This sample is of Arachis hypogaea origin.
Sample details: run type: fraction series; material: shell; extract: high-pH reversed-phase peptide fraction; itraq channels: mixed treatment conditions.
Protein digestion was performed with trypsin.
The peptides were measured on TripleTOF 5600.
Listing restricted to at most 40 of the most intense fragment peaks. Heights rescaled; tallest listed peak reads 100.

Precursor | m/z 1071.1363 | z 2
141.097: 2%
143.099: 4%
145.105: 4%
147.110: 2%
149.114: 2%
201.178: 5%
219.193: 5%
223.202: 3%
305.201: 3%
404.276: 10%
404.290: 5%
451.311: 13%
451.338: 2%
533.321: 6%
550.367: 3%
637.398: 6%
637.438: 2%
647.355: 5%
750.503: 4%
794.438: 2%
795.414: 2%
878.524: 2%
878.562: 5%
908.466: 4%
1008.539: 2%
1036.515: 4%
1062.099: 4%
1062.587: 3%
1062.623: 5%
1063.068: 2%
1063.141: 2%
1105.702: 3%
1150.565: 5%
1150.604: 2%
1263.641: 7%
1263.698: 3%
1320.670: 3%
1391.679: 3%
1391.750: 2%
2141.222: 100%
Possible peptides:
#1 (itraq8)-VENFNQNIGALSVK(itraq8) (confidence 0.99)
Mods: an iTRAQ 8-plex tag on the N-terminus and an iTRAQ 8-plex tag on K14 | Formula: C81[13C]14H157N25[15N]2O28 | Theoretical neutral mass: 2140.2102 Da | Share of listed intensity explained: 32% | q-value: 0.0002
What each peak is:
* 451.311 = y1
* 404.276 = b1
* 1263.641 = b8
* 533.321 = b2
* 878.562 = y6
* 1150.565 = b7
* 647.355 = b3
* 1036.515 = b6
* 1062.099 = precursor-18(2+)
* 908.466 = b5
* 750.503 = y4
* 1062.587 = precursor-17(2+)
* 1320.670 = b9
* 1105.702 = y8
* 1391.750 = b10
* 794.438 = b4